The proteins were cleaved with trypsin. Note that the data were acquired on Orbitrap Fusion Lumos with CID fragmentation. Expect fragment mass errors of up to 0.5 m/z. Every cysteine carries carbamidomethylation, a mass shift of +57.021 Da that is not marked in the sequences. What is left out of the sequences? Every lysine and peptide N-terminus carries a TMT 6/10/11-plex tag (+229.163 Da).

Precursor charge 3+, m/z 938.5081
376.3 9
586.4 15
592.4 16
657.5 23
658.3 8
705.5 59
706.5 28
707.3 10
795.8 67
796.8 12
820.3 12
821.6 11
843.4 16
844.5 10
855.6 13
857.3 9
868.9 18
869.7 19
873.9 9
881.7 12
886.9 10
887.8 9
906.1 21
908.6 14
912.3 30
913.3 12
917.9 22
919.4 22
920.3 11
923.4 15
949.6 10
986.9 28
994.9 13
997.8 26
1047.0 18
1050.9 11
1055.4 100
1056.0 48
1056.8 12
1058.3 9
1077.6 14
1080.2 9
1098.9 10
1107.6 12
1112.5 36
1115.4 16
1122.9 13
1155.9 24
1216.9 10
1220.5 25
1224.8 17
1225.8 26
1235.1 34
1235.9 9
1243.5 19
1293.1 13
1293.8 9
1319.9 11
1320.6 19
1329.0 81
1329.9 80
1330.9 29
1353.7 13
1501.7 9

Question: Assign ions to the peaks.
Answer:
376.3,y1
586.4,b3
592.4,y3
657.5,b7(2+)
705.5,y4
706.5,y4 iso1
795.8,b9(2+)
820.3,y5
843.4,b5
844.5,b5 iso1
868.9,b10(2+)
997.8,b12(2+)
1050.9,y13(2+)
1055.4,b13(2+)
1077.6,y7
1224.8,y8
1243.5,y16(2+)
1353.7,y9

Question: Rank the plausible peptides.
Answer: {"VQEQELKFEFEQDLSEK": 0.99}

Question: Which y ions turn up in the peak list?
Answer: y1, y3, y4, y5, y7, y8, y9, y13 and y16.

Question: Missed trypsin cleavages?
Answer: Cleavage was missed after K7, for a total of 1.

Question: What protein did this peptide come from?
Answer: MICOS complex subunit Mic60 (Immt, Q3KR86), residues 452 to 468.